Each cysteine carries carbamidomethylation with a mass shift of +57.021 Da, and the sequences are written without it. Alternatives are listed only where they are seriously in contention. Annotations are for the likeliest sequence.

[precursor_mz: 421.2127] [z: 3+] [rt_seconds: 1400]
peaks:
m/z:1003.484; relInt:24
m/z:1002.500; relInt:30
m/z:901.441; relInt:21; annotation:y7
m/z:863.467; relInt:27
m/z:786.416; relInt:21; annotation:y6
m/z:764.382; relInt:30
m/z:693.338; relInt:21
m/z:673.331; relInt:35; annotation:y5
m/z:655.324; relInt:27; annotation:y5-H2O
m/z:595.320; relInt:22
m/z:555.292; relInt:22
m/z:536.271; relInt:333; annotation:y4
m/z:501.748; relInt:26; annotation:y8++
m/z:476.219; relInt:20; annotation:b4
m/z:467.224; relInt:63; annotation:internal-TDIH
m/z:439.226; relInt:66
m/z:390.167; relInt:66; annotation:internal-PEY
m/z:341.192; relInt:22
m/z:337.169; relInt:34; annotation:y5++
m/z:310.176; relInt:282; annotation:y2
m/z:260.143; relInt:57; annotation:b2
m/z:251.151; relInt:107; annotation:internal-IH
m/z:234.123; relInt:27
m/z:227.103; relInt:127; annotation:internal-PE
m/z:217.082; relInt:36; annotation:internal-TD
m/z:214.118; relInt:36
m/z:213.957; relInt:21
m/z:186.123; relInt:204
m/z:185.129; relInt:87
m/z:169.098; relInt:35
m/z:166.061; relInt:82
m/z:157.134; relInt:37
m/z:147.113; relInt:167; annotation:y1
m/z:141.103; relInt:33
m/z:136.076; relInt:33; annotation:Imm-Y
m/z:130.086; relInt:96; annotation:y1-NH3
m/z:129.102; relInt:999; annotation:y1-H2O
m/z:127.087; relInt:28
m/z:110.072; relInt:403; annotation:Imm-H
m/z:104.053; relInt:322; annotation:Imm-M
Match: MKTDIHPEYK - 99%
Formula: C56H88N14O17S; Calculated monoisotopic mass: 1260.6173 Da; Precursor mass error: -0.8 ppm; Matched intensity: 79%; Cleavages seen: 7 of 9; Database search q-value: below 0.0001; Source protein: Large ribosomal subunit protein bL31B (rpmE2, A0A4Y4B7S2); Position in protein: 1-10; Observed mass: 1260.616 Da

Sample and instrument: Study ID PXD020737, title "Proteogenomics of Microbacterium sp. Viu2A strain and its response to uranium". Taxon: Microbacterium sp. Sample conditions: strain: Viu2A. Digestion: trypsin. Acquisition was done on Q Exactive HF.